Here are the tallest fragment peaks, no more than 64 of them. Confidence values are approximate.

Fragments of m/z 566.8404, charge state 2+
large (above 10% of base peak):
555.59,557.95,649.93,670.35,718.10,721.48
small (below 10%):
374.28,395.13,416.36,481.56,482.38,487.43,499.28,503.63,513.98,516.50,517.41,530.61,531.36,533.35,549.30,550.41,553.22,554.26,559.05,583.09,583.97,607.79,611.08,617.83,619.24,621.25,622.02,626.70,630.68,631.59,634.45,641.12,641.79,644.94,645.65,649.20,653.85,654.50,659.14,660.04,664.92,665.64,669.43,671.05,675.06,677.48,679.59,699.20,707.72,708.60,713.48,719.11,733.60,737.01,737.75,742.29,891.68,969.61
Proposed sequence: QLGLSFLQVK
Confidence in the match: 0.99
Mods: none
Formula: C53H89N13O14
Calculated mass: 1131.6652 Da
Observed mass: 1131.666 Da
Peak annotations: 374.28 y3, 482.38 b5-NH3, 487.43 y4, 499.28 b5, 557.95 precursor-H2O 2+, 634.45 y5, 721.48 y6, 969.61 b9-NH3

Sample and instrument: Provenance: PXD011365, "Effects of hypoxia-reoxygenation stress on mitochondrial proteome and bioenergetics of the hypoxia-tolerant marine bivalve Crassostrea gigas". The material is from Magallana gigas. Sample details: material: gill mitochondria. Enzyme used for proteolysis: trypsin. MS2 fragmentation method: CID. The fragment scans are low resolution (about ±0.5 m/z).